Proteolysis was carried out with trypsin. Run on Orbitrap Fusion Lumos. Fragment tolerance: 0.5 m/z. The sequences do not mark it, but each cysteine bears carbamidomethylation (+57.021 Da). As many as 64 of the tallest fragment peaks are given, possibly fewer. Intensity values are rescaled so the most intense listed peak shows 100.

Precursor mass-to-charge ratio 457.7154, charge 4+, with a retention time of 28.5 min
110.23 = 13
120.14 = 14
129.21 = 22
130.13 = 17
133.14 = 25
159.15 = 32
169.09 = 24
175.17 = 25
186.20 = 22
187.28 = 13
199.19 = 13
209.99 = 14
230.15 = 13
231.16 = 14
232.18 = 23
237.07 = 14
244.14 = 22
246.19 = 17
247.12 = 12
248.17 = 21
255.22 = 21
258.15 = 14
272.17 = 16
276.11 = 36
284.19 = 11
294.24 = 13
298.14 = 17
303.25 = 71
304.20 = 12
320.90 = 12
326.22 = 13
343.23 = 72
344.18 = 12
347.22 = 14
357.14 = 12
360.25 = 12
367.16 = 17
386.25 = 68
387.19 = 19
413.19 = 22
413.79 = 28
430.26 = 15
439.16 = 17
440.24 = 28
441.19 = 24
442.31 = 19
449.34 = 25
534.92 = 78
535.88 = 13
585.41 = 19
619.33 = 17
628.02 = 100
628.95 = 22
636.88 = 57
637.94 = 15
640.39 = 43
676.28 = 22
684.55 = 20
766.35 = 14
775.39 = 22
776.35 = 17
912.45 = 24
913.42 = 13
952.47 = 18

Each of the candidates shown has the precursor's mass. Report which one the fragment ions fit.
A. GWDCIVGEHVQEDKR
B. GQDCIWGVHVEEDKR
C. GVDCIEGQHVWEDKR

B. Matched b and y ions per candidate: 6 for A, 11 for B and 5 for C.

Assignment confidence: 99%
Peak labels: 110.23 is imm H, 159.15 is imm W, 169.09 is b2-NH3+, 175.17 is y1+, 303.25 is y2+, 534.92 is y9++, 628.02 is y10++, 676.28 is y5+, 684.55 is y11++, 775.39 is y6+, 912.45 is y7+, 913.42 is y7+ M+1